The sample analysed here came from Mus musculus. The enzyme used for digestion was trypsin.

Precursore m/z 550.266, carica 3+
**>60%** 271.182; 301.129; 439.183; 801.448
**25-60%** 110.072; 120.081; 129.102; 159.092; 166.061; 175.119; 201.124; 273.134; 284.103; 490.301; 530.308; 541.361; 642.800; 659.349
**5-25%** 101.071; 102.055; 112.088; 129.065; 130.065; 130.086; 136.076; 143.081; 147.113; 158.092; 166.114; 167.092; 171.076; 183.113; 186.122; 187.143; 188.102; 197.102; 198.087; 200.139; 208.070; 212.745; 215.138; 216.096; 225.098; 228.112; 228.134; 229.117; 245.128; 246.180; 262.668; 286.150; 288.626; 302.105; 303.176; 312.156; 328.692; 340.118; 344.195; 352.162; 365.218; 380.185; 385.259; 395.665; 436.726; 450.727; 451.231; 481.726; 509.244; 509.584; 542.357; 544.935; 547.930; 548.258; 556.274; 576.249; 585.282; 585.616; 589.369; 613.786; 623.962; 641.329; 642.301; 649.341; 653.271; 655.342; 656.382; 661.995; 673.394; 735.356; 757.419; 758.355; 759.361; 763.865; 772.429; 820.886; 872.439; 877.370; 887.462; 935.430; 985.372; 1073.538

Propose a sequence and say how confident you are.
- SHDVHWDIEGAVQR - 99%

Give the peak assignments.
101.071 immonium Q, 102.055 immonium E, 110.072 immonium H, 112.088 immonium R-NH3, 158.092 y1-NH3, 159.092 immonium W, 175.119 y1, 197.102 a2, 225.098 b2, 228.134 internal GAV, 286.150 y2-NH3, 288.626 b5++, 303.176 y2, 340.118 b3, 352.162 internal HDV, 439.183 b7++, 530.308 y5, 548.258 a5, 576.249 b5, 641.329 y6-H2O, 655.342 y11++, 659.349 y6, 772.429 y7, 877.370 b7, 887.462 y8, 1073.538 y9